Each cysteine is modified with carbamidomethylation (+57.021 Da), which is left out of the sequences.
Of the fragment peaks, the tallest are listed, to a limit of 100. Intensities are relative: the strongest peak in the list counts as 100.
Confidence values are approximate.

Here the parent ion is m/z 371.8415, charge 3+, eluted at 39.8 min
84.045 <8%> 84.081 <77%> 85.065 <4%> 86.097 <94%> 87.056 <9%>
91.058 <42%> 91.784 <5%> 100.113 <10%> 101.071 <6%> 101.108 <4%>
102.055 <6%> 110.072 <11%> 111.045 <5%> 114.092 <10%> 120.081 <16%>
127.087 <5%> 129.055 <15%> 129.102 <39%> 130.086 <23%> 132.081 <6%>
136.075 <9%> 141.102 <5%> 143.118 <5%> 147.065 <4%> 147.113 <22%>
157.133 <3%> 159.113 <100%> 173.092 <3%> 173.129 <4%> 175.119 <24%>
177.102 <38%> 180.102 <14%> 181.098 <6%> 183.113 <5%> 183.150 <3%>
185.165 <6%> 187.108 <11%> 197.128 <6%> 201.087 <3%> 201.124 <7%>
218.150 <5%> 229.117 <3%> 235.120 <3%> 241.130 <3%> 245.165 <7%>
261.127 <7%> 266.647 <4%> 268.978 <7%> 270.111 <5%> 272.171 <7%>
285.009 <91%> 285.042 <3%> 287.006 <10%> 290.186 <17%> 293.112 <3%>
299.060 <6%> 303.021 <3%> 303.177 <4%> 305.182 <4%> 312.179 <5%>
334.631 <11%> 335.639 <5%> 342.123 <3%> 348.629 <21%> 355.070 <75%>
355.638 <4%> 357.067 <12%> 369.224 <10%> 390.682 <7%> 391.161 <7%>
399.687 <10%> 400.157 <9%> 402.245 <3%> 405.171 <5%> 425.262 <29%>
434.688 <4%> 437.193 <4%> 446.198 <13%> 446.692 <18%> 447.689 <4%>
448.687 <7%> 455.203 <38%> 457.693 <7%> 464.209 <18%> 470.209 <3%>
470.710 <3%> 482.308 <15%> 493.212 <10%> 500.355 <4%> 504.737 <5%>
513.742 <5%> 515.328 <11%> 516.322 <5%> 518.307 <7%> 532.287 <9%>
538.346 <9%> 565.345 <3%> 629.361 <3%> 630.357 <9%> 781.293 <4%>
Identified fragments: 147.113 (y1 +K), 218.150 (y2 +A), 305.182 (y3 +S), 399.687 (y8^2+), 464.209 (y9^2+ +E), 513.742 (y10^2+ +V), 187.108 (b2 +SV), 129.102 (y1-H2O), 130.086 (y1-NH3), 201.124 (y2-NH3), 390.682 (y8-H2O^2+), 455.203 (y9-H2O^2+), 504.737 (y10-H2O^2+), 159.113 (a2), 84.045 (immonium E-H2O), 84.081 (immonium K-NH3), 86.097 (immonium L/I), 101.108 (immonium K), 102.055 (immonium E)
Likeliest peptide: SVEAAAELSAK with a calcium ion in place of two protons (+37.947 Da) (unlocalised) (50%)

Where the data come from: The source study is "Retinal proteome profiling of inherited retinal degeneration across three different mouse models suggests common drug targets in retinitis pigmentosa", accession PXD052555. The sample material stems from Mus musculus. The sample: material: retina; genotype: wild type; health: healthy; time: postnatal day 38; setting: dark rearing to postnatal day 28, then cyclic light rearing for 9 days; sex: female. Proteins were digested with trypsin. For these measurements the instrument was Q Exactive and fragmentation was done by HCD.